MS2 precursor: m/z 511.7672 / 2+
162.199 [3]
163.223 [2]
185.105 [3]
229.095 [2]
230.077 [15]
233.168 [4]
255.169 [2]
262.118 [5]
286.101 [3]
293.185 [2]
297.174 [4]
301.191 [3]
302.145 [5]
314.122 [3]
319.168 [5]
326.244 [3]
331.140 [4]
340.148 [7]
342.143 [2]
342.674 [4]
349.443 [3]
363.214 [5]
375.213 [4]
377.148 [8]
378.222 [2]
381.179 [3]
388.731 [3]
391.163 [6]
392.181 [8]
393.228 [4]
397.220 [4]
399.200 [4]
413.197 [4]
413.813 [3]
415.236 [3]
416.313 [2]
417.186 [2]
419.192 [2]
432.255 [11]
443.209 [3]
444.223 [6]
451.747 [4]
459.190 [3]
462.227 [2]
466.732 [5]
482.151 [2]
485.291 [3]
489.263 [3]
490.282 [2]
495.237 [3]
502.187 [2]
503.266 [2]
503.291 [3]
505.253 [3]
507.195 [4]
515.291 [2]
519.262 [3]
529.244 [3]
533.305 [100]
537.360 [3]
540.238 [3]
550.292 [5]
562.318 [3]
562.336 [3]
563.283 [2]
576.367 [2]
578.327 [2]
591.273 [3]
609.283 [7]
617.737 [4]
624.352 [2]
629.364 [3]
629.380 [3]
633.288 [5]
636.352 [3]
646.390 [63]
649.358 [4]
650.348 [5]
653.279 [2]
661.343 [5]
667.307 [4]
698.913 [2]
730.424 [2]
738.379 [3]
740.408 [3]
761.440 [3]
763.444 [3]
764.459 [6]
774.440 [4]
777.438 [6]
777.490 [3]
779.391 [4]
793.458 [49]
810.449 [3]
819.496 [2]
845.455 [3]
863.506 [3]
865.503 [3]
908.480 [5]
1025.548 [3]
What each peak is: 230.08 b2, 302.15 y3-NH3, 319.17 y3, 377.15 b3, 415.24 y4-NH3, 432.26 y4, 515.29 y5-H2O, 533.31 y5, 563.28 a5, 591.27 b5, 629.36 y6-NH3, 646.39 y6, 793.46 y7, 908.48 y8
Peptide call: [Carbamidomethyl]-GDFITIGSR (good, 90%)
Mods: carbamidomethylation on the N-terminus | Protein: Acylglycerol kinase, mitochondrial (AGK, Q53H12) | Protein positions: 343-351 | Protein's organism: Homo sapiens

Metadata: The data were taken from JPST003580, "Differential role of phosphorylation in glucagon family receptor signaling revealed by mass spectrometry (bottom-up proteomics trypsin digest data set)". Sampled organism(s): Homo sapiens. Sample details: strain: FreeStyle 293-F; material: cells; treatment: glucagon (1-29); dose: 1 µM; time: 10 min. The peptides result from digestion with trypsin.